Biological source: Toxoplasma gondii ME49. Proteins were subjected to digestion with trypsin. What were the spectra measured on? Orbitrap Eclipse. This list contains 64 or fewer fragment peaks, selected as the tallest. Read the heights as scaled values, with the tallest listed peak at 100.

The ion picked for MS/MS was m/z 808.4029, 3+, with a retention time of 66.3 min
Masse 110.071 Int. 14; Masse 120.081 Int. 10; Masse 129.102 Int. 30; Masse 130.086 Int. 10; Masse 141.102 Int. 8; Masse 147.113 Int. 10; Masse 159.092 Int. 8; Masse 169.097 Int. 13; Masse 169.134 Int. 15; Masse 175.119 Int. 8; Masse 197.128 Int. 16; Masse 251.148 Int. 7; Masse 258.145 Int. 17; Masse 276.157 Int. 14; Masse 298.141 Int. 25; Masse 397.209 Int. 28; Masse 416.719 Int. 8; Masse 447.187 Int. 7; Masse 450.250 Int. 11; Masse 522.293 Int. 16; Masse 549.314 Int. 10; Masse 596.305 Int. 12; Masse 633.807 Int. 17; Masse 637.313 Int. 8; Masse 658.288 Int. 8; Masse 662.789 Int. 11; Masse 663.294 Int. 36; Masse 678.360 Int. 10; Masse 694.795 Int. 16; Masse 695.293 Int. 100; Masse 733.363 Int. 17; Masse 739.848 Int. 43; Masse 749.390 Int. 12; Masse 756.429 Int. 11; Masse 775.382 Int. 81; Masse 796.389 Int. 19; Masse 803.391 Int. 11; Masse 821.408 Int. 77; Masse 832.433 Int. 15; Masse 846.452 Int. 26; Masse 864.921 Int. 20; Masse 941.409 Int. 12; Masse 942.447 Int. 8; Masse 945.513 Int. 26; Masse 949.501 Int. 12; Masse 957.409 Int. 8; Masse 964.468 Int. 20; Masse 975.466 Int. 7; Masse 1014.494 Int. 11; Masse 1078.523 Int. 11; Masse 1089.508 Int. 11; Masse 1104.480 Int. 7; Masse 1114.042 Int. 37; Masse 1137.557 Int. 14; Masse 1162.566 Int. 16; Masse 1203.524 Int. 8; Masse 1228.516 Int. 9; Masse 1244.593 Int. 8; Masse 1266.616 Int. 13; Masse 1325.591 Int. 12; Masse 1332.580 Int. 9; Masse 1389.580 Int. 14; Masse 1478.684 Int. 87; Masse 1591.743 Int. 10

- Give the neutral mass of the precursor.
  Computed: 2422.187 Da. Method: (m/z − 1.00728) × 3.

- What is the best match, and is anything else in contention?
  VPAEVAQHLPDEGMKPSDFVEK
Confidence: 99%
Other contenders: none

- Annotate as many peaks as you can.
  y13 1478.684
y21+++ 775.382
y7 821.408
y13++ 739.848
y20++ 1114.042
y1-H2O 129.102
b4 397.209
b9 945.513
internal PAE 298.141
y17++ 964.468
y15++ 864.921
y14++ 796.389
y2-H2O 258.145
y11++ 633.807
b2 197.128
y21++ 1162.566
y4 522.293
b8 832.433
a2 169.134
y10 1137.557
imm H 110.071
y2 276.157
y11 1266.616
internal PA 169.097
internal PAEVAQ 596.305
y8 949.501
y19++ 1078.523
internal AQHL 450.250
y7-H2O 803.391
y1 147.113
imm F 120.081
y1-NH3 130.086
internal PDEGMK 658.288
b18-H2O++ 942.447
b8++ 416.719
internal PA-CO 141.102
y5 637.313
internal HL 251.148
internal PSDF 447.187